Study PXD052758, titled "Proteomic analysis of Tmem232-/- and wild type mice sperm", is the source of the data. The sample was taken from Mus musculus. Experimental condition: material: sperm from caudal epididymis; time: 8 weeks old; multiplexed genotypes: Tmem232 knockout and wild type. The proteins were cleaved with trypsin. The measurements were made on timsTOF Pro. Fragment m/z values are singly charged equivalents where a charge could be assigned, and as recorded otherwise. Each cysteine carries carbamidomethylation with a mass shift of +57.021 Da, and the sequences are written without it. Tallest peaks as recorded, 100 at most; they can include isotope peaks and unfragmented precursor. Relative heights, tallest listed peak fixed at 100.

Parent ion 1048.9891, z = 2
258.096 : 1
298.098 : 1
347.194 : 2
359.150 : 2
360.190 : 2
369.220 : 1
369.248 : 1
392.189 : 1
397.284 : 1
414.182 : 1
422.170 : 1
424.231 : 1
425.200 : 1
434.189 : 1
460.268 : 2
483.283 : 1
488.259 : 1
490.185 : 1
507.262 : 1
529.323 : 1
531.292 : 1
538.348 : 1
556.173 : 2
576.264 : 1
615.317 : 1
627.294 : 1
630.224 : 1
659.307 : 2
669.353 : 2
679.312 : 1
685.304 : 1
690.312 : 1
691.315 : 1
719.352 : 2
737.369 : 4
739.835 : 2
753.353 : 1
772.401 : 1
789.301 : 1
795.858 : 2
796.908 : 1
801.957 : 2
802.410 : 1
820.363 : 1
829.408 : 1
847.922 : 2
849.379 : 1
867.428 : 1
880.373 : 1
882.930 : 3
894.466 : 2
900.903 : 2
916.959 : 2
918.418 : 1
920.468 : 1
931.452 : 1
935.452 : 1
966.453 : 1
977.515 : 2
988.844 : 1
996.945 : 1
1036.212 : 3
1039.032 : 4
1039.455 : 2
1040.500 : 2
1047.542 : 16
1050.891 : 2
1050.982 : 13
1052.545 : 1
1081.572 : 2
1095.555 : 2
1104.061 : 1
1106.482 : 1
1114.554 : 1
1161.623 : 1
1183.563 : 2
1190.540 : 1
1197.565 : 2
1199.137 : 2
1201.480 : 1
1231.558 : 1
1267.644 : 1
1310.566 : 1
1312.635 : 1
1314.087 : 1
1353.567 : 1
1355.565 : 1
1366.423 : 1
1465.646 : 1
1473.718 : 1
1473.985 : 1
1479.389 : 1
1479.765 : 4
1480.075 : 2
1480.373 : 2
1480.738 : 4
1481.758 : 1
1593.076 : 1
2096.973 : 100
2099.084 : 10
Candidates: {"YPVFCSGTGYVFSGDLAEK": "good, 90%"}
Mods: only the fixed ones | Precursor mass error: +3.6 ppm | Protein: Beta-1,3-galactosyltransferase 2 (B3galt2, O54905) | Location: 308-326 | Taxon: Mus musculus | Measured neutral mass: 2095.964 Da | Residues whose order the peaks leave open: Y1-V3, C5-V11, G14-D15, A17-K19
Peaks accounted for:
mz,ion
347.194,y(3)
360.190,b(3)
460.268,y(4)
507.262,b(4)
719.352,y(7)
795.858,y(15)²⁺
1231.558,b(11)
1465.646,b(13)
2096.973,parent